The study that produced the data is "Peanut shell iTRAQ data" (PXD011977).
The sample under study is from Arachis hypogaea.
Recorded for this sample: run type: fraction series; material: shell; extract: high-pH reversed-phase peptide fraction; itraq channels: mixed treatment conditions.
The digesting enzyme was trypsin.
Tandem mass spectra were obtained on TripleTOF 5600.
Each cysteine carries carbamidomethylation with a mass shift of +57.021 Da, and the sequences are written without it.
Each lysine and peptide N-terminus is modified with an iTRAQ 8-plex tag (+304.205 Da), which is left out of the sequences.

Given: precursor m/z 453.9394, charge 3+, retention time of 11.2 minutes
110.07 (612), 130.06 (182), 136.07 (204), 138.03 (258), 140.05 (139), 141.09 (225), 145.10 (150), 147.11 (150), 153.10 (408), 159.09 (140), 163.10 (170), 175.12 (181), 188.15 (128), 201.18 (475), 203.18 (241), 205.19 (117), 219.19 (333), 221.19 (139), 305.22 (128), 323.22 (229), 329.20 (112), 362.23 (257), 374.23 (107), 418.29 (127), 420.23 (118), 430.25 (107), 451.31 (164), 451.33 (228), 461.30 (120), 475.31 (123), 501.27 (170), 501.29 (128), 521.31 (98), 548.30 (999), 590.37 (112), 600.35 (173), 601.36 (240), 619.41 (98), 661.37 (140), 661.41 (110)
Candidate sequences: {"GADIVVATPGR": "99%"}
Monoisotopic mass: 1358.7825 Da
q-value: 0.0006
Neutral mass: 1358.796 Da
Labelled peaks: y1 175.12, tag ion 305.22, y3 329.20, y4 430.25, y5 501.27, b3 548.30, y6 600.35, b4 661.37